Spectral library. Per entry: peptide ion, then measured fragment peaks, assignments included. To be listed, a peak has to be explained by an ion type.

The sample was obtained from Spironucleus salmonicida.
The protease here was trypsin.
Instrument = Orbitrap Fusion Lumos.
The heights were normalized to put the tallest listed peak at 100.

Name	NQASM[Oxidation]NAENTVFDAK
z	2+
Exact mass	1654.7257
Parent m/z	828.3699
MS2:
129.102 = 5% <y1-H2O>,
147.112 = 12% <y1>,
218.149 = 40% <y2>,
226.081 = 48% <b2-NH3>,
243.108 = 100% <b2>,
297.118 = 18% <b3-NH3>,
314.145 = 62% <b3>,
315.130 = 4% <int(NAE)>,
333.120 = 4% <int(M[Oxidation]NA)>,
333.176 = 35% <y3>,
401.177 = 15% <b4>,
420.154 = 7% <int(ASM[Oxidation]N)>,
462.235 = 6% <y4-H2O>,
480.244 = 94% <y4>,
579.312 = 28% <y5>,
645.228 = 5% <b6-NH3>,
680.359 = 23% <y6>,
698.311 = 5% <y13-H2O++>,
716.265 = 5% <b7-NH3>,
733.290 = 5% <b7>,
762.341 = 11% <y14-H2O++>,
794.402 = 43% <y7>,
905.436 = 4% <y8-H2O>,
906.435 = 5% <y8-H2O 13C>,
923.444 = 66% <y8>,
994.482 = 45% <y9>,
1108.525 = 60% <y10>,
1191.555 = 10% <y11-CH4SO>,
1255.556 = 20% <y11>,
1278.593 = 47% <y12-CH4SO>,
1325.575 = 6% <y12-NH3>,
1342.590 = 53% <y12>,
1349.624 = 24% <y13-CH4SO>,
1413.623 = 54% <y13>
Assignment confidence: near certain

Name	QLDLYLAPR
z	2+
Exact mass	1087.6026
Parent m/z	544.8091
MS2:
214.154 = 10% <a2>,
224.138 = 7% <b2-H2O>,
242.148 = 6% <b2>,
255.144 = 22% <y2-NH3>,
272.170 = 11% <y2>,
339.166 = 14% <b3-H2O>,
340.148 = 10% <b3-NH3>,
343.208 = 44% <y3>,
453.232 = 8% <b4-NH3>,
456.292 = 59% <y4>,
535.803 = 43% <parent-H2O++>,
619.354 = 100% <y5>,
732.437 = 24% <y6>,
847.464 = 98% <y7>,
960.545 = 9% <y8>
Assignment confidence: near certain